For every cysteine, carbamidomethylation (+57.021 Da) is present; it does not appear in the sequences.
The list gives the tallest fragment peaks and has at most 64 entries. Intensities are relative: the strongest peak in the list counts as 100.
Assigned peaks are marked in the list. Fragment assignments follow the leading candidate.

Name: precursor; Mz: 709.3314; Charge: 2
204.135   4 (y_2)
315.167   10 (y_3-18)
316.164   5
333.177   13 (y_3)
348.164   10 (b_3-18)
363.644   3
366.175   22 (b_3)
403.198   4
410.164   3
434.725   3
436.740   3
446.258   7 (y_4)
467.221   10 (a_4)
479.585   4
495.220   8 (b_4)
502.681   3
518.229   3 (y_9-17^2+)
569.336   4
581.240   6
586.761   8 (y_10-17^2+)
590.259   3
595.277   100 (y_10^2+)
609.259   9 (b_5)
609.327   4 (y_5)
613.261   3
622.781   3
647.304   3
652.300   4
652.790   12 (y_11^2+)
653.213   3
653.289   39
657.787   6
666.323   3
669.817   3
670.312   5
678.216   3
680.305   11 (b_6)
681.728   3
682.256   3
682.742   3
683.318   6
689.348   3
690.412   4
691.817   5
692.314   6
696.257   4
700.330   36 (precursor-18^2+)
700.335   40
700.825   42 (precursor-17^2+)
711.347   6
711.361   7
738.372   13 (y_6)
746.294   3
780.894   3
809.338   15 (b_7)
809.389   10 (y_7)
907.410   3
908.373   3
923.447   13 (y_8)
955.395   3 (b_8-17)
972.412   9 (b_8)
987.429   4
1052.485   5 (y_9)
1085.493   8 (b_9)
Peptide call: LDHENAEYIEGK
How sure: near certain
Elemental formula: C61H92N16O23; Precursor mass error: -2.7 ppm; Share of listed intensity explained: 64%; Bonds covered: 10 of 11; Stretches of unproven order: G11-K12

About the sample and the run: Sample origin: Flavobacterium sp. F52. Digestion: trypsin. Acquisition was done on Orbitrap Fusion.